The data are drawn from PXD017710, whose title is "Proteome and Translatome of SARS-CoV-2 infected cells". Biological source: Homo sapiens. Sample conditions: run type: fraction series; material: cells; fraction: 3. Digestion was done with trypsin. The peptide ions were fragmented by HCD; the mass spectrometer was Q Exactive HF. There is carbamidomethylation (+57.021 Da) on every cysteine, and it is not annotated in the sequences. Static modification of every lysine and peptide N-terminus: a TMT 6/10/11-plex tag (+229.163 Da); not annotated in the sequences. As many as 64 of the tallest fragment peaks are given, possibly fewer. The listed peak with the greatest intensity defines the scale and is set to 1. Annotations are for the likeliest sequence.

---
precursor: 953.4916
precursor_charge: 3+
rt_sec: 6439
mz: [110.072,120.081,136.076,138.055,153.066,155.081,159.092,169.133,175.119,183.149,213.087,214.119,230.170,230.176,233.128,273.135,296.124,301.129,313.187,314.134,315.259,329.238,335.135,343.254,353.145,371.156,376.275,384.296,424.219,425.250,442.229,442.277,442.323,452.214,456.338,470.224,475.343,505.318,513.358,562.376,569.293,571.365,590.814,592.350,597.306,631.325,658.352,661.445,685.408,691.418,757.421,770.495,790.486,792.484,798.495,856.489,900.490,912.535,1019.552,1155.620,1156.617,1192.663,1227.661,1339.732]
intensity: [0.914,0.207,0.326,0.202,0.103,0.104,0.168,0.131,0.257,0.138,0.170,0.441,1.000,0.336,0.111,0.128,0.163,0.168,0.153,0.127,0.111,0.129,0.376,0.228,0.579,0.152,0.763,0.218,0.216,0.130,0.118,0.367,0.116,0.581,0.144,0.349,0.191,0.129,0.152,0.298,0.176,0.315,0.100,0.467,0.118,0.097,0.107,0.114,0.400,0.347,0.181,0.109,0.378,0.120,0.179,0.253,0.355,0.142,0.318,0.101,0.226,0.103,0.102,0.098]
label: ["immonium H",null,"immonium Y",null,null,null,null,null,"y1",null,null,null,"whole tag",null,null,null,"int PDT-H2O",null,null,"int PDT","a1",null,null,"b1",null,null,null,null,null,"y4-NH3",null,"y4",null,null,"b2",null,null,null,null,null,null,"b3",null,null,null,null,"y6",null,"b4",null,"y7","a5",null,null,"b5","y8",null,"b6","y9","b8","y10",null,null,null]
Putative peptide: LLDNLNQDAPDTYHYVVSEPLGR
P(correct): 0.99
Molecular formula: C124[13C]4H197N32[15N]O41; Theoretical neutral mass: 2857.4449 Da; Mass error: +2.8 ppm; Backbone bonds with an ion: 14 of 22; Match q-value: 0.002; Protein: Deoxyribonuclease-1 (DNASE1, P24855); Residues: 73-95; Measured neutral mass: 2857.453 Da; Stretches of unproven order: Q7-D8, A9-Y13, S18-E19, P20-G22